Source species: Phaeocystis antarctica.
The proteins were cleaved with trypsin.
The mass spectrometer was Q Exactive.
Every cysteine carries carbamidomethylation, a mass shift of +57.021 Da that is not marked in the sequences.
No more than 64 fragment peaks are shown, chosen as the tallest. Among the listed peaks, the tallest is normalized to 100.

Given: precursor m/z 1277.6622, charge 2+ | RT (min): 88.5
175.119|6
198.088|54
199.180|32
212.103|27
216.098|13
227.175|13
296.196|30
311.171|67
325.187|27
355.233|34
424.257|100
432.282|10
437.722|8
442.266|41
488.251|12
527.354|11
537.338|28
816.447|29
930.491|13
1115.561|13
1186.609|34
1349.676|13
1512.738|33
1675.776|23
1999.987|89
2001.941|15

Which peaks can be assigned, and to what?
| m/z | ion |
|---|---|
| 432.282 | y4 |
| 816.447 | y8 |
| 930.491 | y9 +N |
| 1115.561 | y11 +AN |
| 1186.609 | y12 +A |
| 1349.676 | y13 +Y |
| 1512.738 | y14 +Y |
| 1999.987 | y18 |
| 227.175 | b2 +LI |
| 355.233 | b3 +Q |
| 442.266 | b4 +S |
| 424.257 | b4-18 |
| 537.338 | b5-18 |
| 199.180 | a2 |
| 198.088 | int QS-18 |
| 212.103 | int PN |
| 216.098 | int QS |
| 325.187 | int IPN |
| 488.251 | int PNLY |

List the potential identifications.
LIQSIPNLYYYAANNPSEATIAK
How sure: firm, 99%

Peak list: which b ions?
b2, b3 and b4.

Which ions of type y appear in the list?
y4, y8, y9, y11, y12, y13, y14 and y18.

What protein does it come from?
CobN/magnesium chelatase domain-containing protein (PANT1444_LOCUS16358, A0A7S0F2E2), residues 12 to 34.